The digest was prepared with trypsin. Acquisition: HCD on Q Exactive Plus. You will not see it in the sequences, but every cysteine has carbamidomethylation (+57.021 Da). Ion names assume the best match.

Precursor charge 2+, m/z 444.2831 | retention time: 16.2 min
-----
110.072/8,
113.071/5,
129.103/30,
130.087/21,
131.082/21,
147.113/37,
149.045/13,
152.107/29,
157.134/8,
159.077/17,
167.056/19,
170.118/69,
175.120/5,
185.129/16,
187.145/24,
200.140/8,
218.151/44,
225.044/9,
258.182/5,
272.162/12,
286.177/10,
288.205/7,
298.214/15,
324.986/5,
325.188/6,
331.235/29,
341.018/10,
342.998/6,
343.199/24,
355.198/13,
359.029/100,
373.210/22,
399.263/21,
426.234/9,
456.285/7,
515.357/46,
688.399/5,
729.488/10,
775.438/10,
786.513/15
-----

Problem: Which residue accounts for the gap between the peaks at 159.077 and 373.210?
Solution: The difference is 214.133, which corresponds to lysine (K) with hydroxyisobutyrylation, residue mass 214.132.

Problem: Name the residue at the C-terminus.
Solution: K, lysine.

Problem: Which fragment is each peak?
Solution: y1 = 147.11, y2 = 218.15, y3 = 331.24, y5 = 515.36, y5^2+ = 258.18, y6 = 729.49, y7 = 786.51, b2 = 159.08, b3 = 373.21, y1-H2O = 129.10, y1-NH3 = 130.09, y2-H2O = 200.14, b3-H2O = 355.20, b4-H2O = 426.23, a2 = 131.08, internal-ALL = 298.21, internal-GK[+86.0368]A = 343.20, internal-K[+86.0368]AL = 399.26, internal-GK[+86.0368]AL = 456.29

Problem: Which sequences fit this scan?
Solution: TGK[+86.0368]ALLAK, probable, 90%

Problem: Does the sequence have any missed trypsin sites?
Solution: Missed cleavages: none.